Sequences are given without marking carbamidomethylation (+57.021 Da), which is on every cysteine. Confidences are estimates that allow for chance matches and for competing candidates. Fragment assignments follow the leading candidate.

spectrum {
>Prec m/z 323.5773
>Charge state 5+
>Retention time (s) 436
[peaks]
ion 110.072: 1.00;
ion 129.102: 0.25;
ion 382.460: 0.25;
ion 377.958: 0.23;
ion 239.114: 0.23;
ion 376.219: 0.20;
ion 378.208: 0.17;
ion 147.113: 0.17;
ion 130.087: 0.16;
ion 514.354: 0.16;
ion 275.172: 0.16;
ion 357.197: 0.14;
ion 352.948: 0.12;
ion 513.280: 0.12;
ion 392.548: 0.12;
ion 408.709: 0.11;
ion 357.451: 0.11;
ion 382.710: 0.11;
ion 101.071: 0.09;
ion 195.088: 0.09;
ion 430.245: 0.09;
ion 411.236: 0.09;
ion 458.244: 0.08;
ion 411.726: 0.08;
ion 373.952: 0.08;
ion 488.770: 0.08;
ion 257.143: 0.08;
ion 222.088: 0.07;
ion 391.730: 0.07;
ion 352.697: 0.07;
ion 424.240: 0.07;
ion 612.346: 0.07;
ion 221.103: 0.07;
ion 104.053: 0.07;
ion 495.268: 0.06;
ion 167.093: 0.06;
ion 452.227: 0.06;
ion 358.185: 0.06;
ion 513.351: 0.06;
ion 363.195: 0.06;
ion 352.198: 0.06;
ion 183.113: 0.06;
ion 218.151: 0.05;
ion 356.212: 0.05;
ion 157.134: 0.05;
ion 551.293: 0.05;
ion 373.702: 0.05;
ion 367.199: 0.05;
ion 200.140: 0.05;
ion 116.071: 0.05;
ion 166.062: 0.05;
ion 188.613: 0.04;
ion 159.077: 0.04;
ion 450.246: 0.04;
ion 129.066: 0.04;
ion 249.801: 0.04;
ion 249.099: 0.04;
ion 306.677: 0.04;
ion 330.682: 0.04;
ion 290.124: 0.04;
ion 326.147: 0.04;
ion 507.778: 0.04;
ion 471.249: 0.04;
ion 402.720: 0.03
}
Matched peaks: 147.113 (y1); 218.151 (y2); 275.172 (y3); 376.219 (y4); 188.613 (y4++); 513.280 (y5); 257.143 (y5++); 612.346 (y6); 306.677 (y6++); 356.212 (y7++); 488.770 (y9++); 392.548 (y11+++); 430.245 (y12+++); 326.147 (b3); 452.227 (b8++); 551.293 (b10++); 129.102 (y1-H2O); 130.087 (y1-NH3); 200.140 (y2-H2O); 495.268 (y5-H2O); 411.236 (y8-H2O++); 411.726 (y8-NH3++); 129.066 (internal GA); 159.077 (internal TG); 221.103 (internal TH-H2O); 239.114 (internal TH); 352.198 (internal THL); 450.246 (internal HLAQ); 101.071 (Imm-Q); 110.072 (Imm-H)
Interpretation: STHLAQHQVVHTGAK (0.99)
Calculated monoisotopic mass: 1612.8434 Da | Error: +4.2 ppm | Bonds covered: 10 of 14

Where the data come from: The sample analysed here came from Homo sapiens. Conditions of this sample: strain: U2OS; material: cells; method: Q Exactive HF; fraction: F5. Proteins were proteolysed with trypsin. Fragmentation = HCD.